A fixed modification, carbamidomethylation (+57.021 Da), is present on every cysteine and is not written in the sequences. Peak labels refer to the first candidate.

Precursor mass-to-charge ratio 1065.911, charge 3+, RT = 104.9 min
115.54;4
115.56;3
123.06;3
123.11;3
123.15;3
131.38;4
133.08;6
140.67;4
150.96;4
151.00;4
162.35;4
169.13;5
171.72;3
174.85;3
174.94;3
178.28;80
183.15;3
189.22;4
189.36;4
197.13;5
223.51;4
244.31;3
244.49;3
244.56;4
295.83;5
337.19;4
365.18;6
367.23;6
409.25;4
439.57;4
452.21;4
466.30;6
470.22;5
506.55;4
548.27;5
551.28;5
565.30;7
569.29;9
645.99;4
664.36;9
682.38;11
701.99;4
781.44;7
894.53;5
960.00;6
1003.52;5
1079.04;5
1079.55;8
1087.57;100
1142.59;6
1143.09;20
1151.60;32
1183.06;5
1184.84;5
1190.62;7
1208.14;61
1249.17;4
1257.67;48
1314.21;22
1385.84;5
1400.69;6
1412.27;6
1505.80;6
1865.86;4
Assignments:
ion	m/z
y17(2+)	960.00
y18(2+)	1003.52
y20(2+)	1087.57
y21(2+)	1151.60
y22(2+)	1208.14
y23(2+)	1257.67
y24(2+)	1314.21
y26(2+)	1412.27
b5	470.22
b6	569.29
b7	682.38
b8	781.44
b9	894.53
y21-H2O(2+)	1142.59
y21-NH3(2+)	1143.09
b5-H2O	452.21
b6-H2O	551.28
b7-H2O	664.36
internal-PV-CO	169.13
internal-PV	197.13
internal-GPVL	367.23
Match: VSEGPVLVLQPASGLSFPAMEALREEILSR
Confidence: 0.90
Other contenders: n/a
Molecular formula: C142H235N37O44S | Matched intensity: 59% | Bonds covered: 9 of 29 | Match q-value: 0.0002 | Organism: Homo sapiens | Residues whose order the peaks leave open: V1-G4, P11-A12, G14-R30

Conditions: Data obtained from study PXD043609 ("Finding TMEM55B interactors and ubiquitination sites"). The sample originates from Homo sapiens. Recorded for this sample: strain: U2OS; material: cells; genotype: overexpression of TMEM55B-GFP; extract: GFP immunoprecipitation, gel bands. Cleavage enzyme: trypsin. Acquisition: HCD on Orbitrap Fusion Lumos.